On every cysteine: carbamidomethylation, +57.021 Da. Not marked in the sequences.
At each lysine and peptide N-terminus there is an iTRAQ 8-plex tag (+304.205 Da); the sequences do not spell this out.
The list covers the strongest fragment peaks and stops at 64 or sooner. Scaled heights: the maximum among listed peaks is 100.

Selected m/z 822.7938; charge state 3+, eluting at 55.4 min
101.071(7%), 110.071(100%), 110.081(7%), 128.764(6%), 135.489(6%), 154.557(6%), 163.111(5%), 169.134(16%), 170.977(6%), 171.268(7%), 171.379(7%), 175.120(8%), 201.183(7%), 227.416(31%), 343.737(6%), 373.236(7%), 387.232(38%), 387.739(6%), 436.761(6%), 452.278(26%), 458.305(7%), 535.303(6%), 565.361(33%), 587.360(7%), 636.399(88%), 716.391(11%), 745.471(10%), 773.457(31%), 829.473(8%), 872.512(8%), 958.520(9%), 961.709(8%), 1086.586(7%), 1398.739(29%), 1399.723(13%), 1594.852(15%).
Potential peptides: {"FIAHVPVPSQQEIEEALVR": "99%"}
Mods: only the fixed ones | Formula: C105[13C]7H180N29[15N]O32 | Theoretical neutral mass: 2465.3585 Da | Backbone bonds with an ion: 13 of 18 | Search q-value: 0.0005 | Residues the ladder does not order: P6-V7, P8-Q10, A16-V18
Marked peaks: {"imm H": 110.07, "b3": 636.40, "b4^2": 387.23, "b2": 565.36, "b4": 773.46, "y12": 1398.74, "b1": 452.28, "y14": 1594.85, "y6": 716.39, "y8": 958.52, "y7": 829.47, "y1": 175.12, "y9": 1086.59, "y4": 458.31, "imm Q": 101.07, "y5": 587.36, "b5^2": 436.76}

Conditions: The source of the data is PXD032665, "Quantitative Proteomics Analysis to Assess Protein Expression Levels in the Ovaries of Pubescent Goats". The sample comes from Capra hircus. Recorded for this sample: strain: Anhui white goat; material: ovary; itraq mix: prepubertal and pubertal ovaries. Proteolysis: trypsin. The mass spectrometer used for acquisition was Q Exactive HF.